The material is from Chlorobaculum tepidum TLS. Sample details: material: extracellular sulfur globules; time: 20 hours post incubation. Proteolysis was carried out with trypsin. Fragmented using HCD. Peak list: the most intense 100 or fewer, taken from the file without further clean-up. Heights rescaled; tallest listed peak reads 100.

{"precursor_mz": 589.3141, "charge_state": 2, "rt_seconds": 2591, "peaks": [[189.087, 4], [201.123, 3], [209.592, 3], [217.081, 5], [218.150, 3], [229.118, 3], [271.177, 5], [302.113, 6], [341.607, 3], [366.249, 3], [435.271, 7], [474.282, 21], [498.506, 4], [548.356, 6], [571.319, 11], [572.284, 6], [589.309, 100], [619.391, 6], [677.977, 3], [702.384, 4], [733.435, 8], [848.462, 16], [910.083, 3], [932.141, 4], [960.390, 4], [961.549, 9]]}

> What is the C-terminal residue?
R = arginine.

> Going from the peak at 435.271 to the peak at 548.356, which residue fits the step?
Peak-to-peak difference 113.085; matches leucine or isoleucine (L/I), residue mass 113.084.

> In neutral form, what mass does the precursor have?
The neutral mass is 1176.614 Da, from (m/z − 1.00728) × 2.

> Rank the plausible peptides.
TDLDNAILFR, 0.99

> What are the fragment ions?
435.271 is y3; 548.356 is y4; 619.391 is y5; 733.435 is y6; 848.462 is y7; 961.549 is y8; 217.081 is b2; 189.087 is a2; 201.123 is int(DL-28); 229.118 is int(DL)

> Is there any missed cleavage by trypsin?
Count: 0.